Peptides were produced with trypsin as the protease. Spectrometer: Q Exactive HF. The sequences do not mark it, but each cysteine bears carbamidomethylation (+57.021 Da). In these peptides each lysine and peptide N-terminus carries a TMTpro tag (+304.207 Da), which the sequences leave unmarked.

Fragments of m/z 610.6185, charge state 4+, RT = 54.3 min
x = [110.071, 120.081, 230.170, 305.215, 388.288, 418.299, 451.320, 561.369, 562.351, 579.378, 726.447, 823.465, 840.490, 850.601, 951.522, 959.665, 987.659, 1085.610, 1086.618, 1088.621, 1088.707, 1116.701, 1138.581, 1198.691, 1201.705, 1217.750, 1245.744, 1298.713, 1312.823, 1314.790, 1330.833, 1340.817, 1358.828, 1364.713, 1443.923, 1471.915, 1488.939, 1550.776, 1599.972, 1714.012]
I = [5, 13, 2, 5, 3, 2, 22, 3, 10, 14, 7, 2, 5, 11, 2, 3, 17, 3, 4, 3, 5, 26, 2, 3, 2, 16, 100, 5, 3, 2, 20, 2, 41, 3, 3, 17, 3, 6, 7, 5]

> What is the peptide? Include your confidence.
IKHEEILQNFQK
Probability correct: 0.99

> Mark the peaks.
451.320 → y1
579.378 → y2
726.447 → y3
840.490 → y4
418.299 → b1
850.601 → b2
987.659 → b3
1116.701 → b4
1245.744 → b5
1358.828 → b6
1471.915 → b7
1599.972 → b8
1714.012 → b9
561.369 → y2-H2O
562.351 → y2-NH3
823.465 → y4-NH3
951.522 → y5-NH3
1340.817 → b6-H2O
959.665 → a3
1088.707 → a4
1217.750 → a5
1330.833 → a6
1443.923 → a7
110.071 → Imm-H
120.081 → Imm-F
305.215 → cleaved tag

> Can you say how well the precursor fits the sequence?
The error is -0.7 ppm relative to the theoretical m/z of 610.6190.

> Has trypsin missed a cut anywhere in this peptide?
Yes: after K2 (1 in all).

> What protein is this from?
CAP-Gly domain-containing linker protein 1 (Clip1, Q9JK25), residues 911 to 922 (shared; other genes: 1).

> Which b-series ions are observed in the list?
b1, b2, b3, b4, b5, b6, b7, b8 and b9.